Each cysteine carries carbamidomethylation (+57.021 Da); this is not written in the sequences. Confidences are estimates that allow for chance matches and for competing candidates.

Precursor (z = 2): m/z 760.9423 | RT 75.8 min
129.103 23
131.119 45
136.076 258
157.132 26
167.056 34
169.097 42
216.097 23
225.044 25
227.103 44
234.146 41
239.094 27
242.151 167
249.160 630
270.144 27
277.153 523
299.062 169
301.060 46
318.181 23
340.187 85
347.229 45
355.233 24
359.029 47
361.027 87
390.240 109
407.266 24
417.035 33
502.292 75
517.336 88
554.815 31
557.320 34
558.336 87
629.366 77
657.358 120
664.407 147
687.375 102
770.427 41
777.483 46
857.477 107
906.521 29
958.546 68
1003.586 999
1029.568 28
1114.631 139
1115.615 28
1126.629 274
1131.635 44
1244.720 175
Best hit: YILQPEIFGLLSK
Est. probability: 0.99
Mods: none
Precursor mass error: +3.3 ppm
Backbone bonds with an ion: 9 of 12
Observed mass: 1519.870 Da
Order not fixed by the main ion series: Y1-I2, G9-L10, S12-K13
Peaks accounted for: 129.103 [y1-H2O], 136.076 [imm Y], 227.103 [internal PE], 234.146 [y2], 242.151 [internal LQ], 249.160 [a2], 277.153 [b2], 318.181 [internal IFG], 340.187 [internal PEI], 347.229 [y3], 355.233 [internal ILQ], 390.240 [b3], 502.292 [y9(2+)], 517.336 [y5], 557.320 [y10-H2O(2+)], 657.358 [internal PEIFGL], 664.407 [y6], 777.483 [y7], 857.477 [b7], 906.521 [y8], 1003.586 [y9], 1114.631 [y10-NH3], 1131.635 [y10], 1244.720 [y11]

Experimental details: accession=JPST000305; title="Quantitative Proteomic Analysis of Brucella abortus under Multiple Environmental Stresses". This one is from Brucella abortus. Sample details: strain: 104-M; material: cells. Enzyme used for proteolysis: trypsin. Instrument: Q Exactive.